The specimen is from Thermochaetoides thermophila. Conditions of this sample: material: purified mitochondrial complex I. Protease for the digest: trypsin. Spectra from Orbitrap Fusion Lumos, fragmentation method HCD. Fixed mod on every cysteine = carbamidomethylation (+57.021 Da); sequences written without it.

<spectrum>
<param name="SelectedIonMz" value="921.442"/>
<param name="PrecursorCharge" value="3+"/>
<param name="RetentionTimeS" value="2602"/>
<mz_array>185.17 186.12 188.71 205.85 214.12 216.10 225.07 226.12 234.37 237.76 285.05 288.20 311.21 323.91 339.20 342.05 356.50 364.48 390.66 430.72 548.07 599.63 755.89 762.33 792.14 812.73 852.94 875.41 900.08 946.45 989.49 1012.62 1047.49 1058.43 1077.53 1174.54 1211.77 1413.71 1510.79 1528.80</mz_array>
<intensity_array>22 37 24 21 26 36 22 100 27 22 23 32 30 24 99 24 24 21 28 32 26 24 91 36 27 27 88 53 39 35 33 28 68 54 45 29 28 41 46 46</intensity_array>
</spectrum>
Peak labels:
288.20 y2
755.89 y14 2+
762.33 y6
852.94 y16 2+
875.41 y7
946.45 y8
1047.49 y9
1058.43 b10
1413.71 y13
Interpretation: ANVSDEEANQPPPPGLVTALDDEDLR
P(correct): 0.90
Modified residues: none
Theoretical neutral mass: 2761.3042 Da
Explained intensity: 32%
Bonds covered: 8 of 25
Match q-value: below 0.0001
Protein: ATP-dependent RNA helicase SUV3, mitochondrial (CTHT_0032870, G0S5G4)
Protein's organism: Chaetomium thermophilum
Order not shown by the fragments: A1-Q10, P14-V17, D21-D24, L25-R26